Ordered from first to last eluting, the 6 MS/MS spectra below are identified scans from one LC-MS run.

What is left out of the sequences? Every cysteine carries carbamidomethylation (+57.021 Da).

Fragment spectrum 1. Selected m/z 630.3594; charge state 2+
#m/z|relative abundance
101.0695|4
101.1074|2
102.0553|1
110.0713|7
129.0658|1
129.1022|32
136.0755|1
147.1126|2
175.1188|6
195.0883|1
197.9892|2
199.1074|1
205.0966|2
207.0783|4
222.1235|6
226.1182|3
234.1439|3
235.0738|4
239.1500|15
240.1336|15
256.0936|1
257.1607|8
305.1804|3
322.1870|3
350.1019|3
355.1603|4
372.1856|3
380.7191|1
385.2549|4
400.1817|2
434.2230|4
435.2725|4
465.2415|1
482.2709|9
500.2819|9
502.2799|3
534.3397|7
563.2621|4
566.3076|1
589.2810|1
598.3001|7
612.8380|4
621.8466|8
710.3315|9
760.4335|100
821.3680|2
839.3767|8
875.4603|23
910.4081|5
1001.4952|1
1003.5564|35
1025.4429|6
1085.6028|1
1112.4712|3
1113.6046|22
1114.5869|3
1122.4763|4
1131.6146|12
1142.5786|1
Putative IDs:
  KQKDPEVLFR (99%)
Modifications: none
Chemical formula: C57H94N16O16
Monoisotopic mass: 1258.7034 Da
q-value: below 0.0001
Neutral mass: 1258.704 Da
Residues whose order the peaks leave open: P5-E6
Matched peaks:
101.0695 → Imm-Q
101.1074 → a(1)
102.0553 → Imm-E
175.1188 → y(1)
239.1500 → b(2)-H2O
240.1336 → b(2)-NH3
257.1607 → b(2)
322.1870 → y(2)
372.1856 → internal-QKD
380.7191 → y(6)(2+)
385.2549 → b(3)
435.2725 → y(3)
482.2709 → b(4)-H2O
500.2819 → b(4)
502.2799 → y(8)(2+)
534.3397 → y(4)
566.3076 → y(9)(2+)
621.8466 → p-NH3(2+)
760.4335 → y(6)
875.4603 → y(7)
1003.5564 → y(8)
1085.6028 → b(9)
1113.6046 → y(9)-H2O
1114.5869 → y(9)-NH3
1131.6146 → y(9)

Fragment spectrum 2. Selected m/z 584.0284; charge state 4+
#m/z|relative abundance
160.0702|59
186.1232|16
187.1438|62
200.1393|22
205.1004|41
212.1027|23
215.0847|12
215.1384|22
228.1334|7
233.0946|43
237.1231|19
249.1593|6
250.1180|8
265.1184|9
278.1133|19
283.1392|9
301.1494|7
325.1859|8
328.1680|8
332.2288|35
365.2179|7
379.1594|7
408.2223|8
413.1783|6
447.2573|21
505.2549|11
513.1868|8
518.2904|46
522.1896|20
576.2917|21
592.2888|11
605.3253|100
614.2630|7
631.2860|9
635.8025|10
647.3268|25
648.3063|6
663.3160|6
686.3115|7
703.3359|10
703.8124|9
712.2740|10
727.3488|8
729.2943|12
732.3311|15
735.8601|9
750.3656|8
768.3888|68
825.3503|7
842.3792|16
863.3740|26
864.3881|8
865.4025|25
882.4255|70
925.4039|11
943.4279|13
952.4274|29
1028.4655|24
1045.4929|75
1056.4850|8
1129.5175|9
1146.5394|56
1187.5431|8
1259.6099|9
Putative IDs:
  MTLDKCNPNLTYNYSADGKK (99%)
Modifications: only the fixed ones
Chemical formula: C99H157N27O34S2
Monoisotopic mass: 2332.0828 Da
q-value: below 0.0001
Neutral mass: 2332.084 Da
Residues whose order the peaks leave open: M1-T2, D4-N7, P8-N9, G18-K20
Matched peaks:
186.1232 → internal-GK
187.1438 → internal-TL-CO
200.1393 → internal-NL-CO
205.1004 → a(2)
212.1027 → internal-NP
215.0847 → b(2)-H2O
215.1384 → internal-TL
228.1334 → internal-NL
233.0946 → b(2)
237.1231 → internal-TY-CO
250.1180 → internal-YN-CO
265.1184 → internal-TY
278.1133 → internal-YN
301.1494 → internal-DGK
325.1859 → internal-PNL
328.1680 → b(3)-H2O
332.2288 → y(3)
379.1594 → internal-TYN
447.2573 → y(4)
518.2904 → y(5)
605.3253 → y(6)
635.8025 → b(11)-H2O(2+)
663.3160 → y(17)(3+)
703.3359 → internal-PNLTYN
727.3488 → y(13)-NH3(2+)
735.8601 → y(13)(2+)
750.3656 → y(7)-H2O
768.3888 → y(7)
863.3740 → b(7)
864.3881 → y(15)-NH3(2+)
865.4025 → y(8)-NH3
882.4255 → y(8)
1028.4655 → y(9)-NH3
1045.4929 → y(9)
1129.5175 → y(10)-NH3
1146.5394 → y(10)
1187.5431 → b(10)
1259.6099 → y(11)

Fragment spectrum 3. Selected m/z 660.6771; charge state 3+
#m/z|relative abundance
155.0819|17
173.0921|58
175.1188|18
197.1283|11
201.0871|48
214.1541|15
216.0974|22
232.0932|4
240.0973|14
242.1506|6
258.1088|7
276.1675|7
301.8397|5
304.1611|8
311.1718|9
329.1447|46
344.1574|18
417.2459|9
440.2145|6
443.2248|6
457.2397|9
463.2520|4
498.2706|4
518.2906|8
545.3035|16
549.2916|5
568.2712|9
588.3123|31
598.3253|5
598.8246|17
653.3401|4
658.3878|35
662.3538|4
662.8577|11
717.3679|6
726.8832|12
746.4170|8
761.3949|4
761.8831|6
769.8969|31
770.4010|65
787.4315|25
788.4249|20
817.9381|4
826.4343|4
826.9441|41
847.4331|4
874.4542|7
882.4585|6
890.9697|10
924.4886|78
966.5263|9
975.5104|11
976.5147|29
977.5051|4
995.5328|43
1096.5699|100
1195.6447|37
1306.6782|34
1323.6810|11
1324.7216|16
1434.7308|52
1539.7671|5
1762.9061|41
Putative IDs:
  AEQLSQQVTAHELQIER (99%)
Modifications: none
Chemical formula: C83H138N26O30
Monoisotopic mass: 1979.0072 Da
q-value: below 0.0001
Neutral mass: 1979.009 Da
Residues whose order the peaks leave open: A1-E2, S5-Q6
Matched peaks:
173.0921 → a(2)
175.1188 → y(1)
201.0871 → b(2)
214.1541 → internal-QL-CO
216.0974 → internal-SQ
240.0973 → internal-EQ-H2O
242.1506 → internal-QL
258.1088 → internal-EQ
304.1611 → y(2)
329.1447 → b(3)
344.1574 → internal-SQQ
417.2459 → y(3)
443.2248 → internal-SQQV
457.2397 → internal-QLSQ
498.2706 → y(8)(2+)
545.3035 → y(4)
598.3253 → y(10)(2+)
658.3878 → y(5)
662.3538 → y(11)(2+)
769.8969 → y(13)(2+)
770.4010 → y(6)-NH3
787.4315 → y(6)
826.4343 → y(14)(2+)
924.4886 → y(7)
977.5051 → y(8)-H2O
995.5328 → y(8)
1096.5699 → y(9)
1195.6447 → y(10)
1306.6782 → y(11)-NH3
1434.7308 → y(12)-NH3
1762.9061 → y(15)-NH3

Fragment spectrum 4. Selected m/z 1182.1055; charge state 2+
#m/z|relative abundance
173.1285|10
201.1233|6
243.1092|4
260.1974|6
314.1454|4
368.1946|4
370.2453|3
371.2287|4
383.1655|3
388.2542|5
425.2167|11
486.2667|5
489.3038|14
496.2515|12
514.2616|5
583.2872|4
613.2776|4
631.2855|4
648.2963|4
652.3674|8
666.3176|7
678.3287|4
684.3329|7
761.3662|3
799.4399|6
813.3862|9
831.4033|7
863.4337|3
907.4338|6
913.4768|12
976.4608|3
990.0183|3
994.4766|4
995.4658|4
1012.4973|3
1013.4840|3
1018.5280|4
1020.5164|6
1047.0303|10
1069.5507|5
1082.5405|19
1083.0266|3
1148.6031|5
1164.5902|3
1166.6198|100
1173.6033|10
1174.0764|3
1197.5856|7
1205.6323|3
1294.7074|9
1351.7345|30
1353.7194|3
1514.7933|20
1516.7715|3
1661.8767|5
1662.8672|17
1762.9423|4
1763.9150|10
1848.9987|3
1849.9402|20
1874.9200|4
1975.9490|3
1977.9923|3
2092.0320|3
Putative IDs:
  SIAGGGASTFYGKPGVNFYTQLK (99%)
Modifications: none
Chemical formula: C109H163N27O32
Monoisotopic mass: 2362.1957 Da
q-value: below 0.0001
Neutral mass: 2362.196 Da
Residues whose order the peaks leave open: S1-I2, G6-A7, G15-V16, L22-K23
Matched peaks:
173.1285 → a(2)
201.1233 → b(2)
243.1092 → internal-AGGG
260.1974 → y(2)
368.1946 → b(5)-H2O
370.2453 → y(3)-H2O
371.2287 → y(3)-NH3
388.2542 → y(3)
425.2167 → b(6)-H2O
486.2667 → a(7)
489.3038 → y(4)
496.2515 → b(7)-H2O
514.2616 → b(7)
583.2872 → b(8)-H2O
652.3674 → y(5)
678.3287 → internal-PGVNFY
684.3329 → b(9)-H2O
799.4399 → y(6)
831.4033 → b(10)-H2O
913.4768 → y(7)
994.4766 → b(11)-H2O
1069.5507 → y(9)
1148.6031 → y(10)-H2O
1166.6198 → y(10)
1173.6033 → p-NH3(2+)
1197.5856 → b(13)
1294.7074 → y(11)
1351.7345 → y(12)
1514.7933 → y(13)
1661.8767 → y(14)
1762.9423 → y(15)
1849.9402 → y(16)
1874.9200 → b(19)
1975.9490 → b(20)
1977.9923 → y(18)
2092.0320 → y(20)

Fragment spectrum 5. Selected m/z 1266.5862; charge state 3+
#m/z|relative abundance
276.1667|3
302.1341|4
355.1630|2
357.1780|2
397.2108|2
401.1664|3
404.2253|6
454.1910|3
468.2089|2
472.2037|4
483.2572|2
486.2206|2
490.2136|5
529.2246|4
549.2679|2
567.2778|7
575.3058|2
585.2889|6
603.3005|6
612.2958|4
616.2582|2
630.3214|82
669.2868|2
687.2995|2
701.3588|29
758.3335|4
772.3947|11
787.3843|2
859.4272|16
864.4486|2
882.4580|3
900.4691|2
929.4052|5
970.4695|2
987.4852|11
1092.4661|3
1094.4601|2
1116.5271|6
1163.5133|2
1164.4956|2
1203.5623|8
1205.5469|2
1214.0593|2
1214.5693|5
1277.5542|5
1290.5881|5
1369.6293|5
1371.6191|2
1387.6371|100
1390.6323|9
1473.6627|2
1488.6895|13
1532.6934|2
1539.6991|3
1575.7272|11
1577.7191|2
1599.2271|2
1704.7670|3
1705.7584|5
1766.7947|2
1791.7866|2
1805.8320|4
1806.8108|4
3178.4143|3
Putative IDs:
  STSVDLPSLGQEGMEYANLTESTPSSEQSAAPEQTR (99%)
Modifications: none
Chemical formula: C156H249N43O65S
Monoisotopic mass: 3796.7221 Da
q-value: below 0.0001
Neutral mass: 3796.737 Da
Residues whose order the peaks leave open: S1-D5, P7-S8, G10-T20, P32-E33, T35-R36
Matched peaks:
276.1667 → y(2)
302.1341 → internal-SVD
355.1630 → internal-PEQ
357.1780 → b(4)-H2O
401.1664 → internal-PSSE
404.2253 → y(3)
472.2037 → b(5)-H2O
483.2572 → internal-PSLGQ
490.2136 → b(5)
529.2246 → internal-PSSEQ
575.3058 → a(6)
585.2889 → b(6)-H2O
603.3005 → b(6)
612.2958 → internal-PSLGQE
616.2582 → internal-PSSEQS
630.3214 → y(5)
701.3588 → y(6)
772.3947 → y(7)
787.3843 → b(8)
859.4272 → y(8)
882.4580 → b(9)-H2O
900.4691 → b(9)
987.4852 → y(9)
1116.5271 → y(10)
1203.5623 → y(11)
1290.5881 → y(12)
1369.6293 → y(13)-H2O
1387.6371 → y(13)
1488.6895 → y(14)
1575.7272 → y(15)
1704.7670 → y(16)
1705.7584 → y(16) 13C
3178.4143 → y(30)-NH3

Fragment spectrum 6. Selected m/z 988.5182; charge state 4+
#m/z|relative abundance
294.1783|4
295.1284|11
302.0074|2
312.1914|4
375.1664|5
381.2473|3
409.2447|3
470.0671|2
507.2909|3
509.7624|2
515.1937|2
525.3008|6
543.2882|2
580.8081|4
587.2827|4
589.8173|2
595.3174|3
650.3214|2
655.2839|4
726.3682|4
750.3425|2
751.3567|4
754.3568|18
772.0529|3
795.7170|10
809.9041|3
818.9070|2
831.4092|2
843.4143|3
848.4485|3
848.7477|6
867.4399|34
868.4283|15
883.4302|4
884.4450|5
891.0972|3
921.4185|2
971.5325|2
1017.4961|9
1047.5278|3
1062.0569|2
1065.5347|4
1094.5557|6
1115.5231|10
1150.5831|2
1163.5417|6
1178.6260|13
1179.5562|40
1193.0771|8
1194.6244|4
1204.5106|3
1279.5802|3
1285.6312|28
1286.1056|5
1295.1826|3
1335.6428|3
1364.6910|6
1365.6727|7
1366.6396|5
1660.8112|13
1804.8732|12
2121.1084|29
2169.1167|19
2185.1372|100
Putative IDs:
  HSLDAMVLPTLWSTTLPAVLGSPVVSVPM(ox)GKYPEDAR (90%)
Modifications: oxidation on M29
Chemical formula: C178H284N44O53S2
Monoisotopic mass: 3950.0322 Da
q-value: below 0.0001
Neutral mass: 3950.044 Da
Residues whose order the peaks leave open: H1-M6, P9-T10, T14-L16, P17-L20, G21-S22, S26-V27, P28-K31, P33-R37
Matched peaks:
312.1914 → internal-LPT
375.1664 → internal-WST
381.2473 → internal-LPAV
525.3008 → internal-PAVLGS
580.8081 → b(11)-H2O(2+)
587.2827 → y(5)
589.8173 → b(11)(2+)
655.2839 → b(6)
726.3682 → b(13)(2+)
750.3425 → y(6)
754.3568 → b(7)
867.4399 → b(8)
1047.5278 → b(10)-H2O
1065.5347 → b(10)
1178.6260 → b(11)
1179.5562 → y(10)
1194.6244 → b(23)(2+)
1364.6910 → b(12)
1365.6727 → y(12)
1660.8112 → y(15)
1804.8732 → y(17)
2185.1372 → y(21)

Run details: The sample comes from Sordaria macrospora. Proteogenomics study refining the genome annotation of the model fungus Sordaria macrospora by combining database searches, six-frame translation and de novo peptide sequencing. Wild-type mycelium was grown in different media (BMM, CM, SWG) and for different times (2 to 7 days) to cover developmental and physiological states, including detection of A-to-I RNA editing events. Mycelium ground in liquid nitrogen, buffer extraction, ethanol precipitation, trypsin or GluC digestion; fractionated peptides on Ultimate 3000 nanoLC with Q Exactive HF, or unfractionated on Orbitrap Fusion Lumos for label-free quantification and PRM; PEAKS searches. Sample conditions: strain: R19027 (wild type); genotype: wild type; genome: PRJNA391581; material: mycelium; time: 7 days; medium: BMM liquid medium; method: trypsin digestion, pH 8. The enzyme used for digestion was trypsin.